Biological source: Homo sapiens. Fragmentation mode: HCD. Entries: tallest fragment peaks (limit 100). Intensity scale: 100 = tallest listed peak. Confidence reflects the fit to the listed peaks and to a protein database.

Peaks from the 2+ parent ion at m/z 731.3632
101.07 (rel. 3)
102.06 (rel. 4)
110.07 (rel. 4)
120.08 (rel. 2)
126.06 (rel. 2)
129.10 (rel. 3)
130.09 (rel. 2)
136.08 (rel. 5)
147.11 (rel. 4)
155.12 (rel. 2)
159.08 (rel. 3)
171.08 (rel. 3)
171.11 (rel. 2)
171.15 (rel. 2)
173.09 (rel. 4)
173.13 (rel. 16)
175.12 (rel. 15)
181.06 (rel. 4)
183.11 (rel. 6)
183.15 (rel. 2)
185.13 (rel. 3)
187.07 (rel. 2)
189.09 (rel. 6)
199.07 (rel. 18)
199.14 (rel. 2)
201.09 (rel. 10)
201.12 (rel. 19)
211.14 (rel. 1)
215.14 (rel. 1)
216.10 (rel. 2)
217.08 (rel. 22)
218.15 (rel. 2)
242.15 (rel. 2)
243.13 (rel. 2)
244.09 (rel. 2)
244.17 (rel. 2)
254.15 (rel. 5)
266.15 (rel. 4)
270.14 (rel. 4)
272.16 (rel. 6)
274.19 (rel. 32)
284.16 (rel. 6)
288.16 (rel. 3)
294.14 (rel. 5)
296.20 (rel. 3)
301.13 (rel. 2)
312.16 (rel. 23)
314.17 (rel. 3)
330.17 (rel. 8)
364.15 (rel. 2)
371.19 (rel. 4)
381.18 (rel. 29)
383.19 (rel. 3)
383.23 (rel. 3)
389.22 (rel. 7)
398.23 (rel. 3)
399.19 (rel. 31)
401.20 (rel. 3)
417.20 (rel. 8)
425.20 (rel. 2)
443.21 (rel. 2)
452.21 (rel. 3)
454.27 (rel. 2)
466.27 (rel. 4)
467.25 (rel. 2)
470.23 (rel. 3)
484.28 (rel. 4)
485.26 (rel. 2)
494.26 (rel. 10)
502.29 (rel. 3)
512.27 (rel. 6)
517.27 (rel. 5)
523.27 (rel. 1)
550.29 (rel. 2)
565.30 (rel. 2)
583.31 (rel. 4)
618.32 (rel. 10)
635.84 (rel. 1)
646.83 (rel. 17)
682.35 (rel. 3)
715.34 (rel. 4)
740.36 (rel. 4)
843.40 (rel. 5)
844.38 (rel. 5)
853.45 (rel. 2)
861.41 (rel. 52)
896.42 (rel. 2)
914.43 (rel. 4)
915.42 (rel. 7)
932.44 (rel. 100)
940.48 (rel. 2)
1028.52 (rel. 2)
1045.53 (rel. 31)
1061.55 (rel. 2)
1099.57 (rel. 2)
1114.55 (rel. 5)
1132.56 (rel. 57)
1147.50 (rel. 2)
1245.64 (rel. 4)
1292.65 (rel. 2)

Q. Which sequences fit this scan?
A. ESISLAENTQDVR - high, 99%

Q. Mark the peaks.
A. {"101.07": "Q immonium", "102.06": "a1", "173.09": "internal-AE-CO", "173.13": "internal-SI-CO", "175.12": "y1", "183.11": "internal-SI-H2O", "185.13": "internal-LA", "189.09": "a2", "199.07": "b2-H2O", "201.09": "internal-AE", "201.12": "internal-SI", "216.10": "internal-NT", "217.08": "b2", "244.09": "internal-EN", "254.15": "internal-SLA-H2O", "270.14": "internal-SIS-H2O", "272.16": "internal-SLA", "274.19": "y2", "288.16": "internal-SIS", "312.16": "b3-H2O", "314.17": "internal-LAE", "330.17": "b3", "389.22": "y3", "399.19": "b4-H2O", "401.20": "internal-SLAE", "417.20": "b4", "512.27": "b5-H2O", "517.27": "y4", "523.27": "y9^2", "583.31": "b6-H2O", "618.32": "y5", "715.34": "y6-NH3", "843.40": "y7-H2O", "844.38": "y7-NH3", "861.41": "y7", "914.43": "y8-H2O", "915.42": "y8-NH3", "932.44": "y8", "1045.53": "y9", "1114.55": "y10-H2O", "1132.56": "y10", "1245.64": "y11"}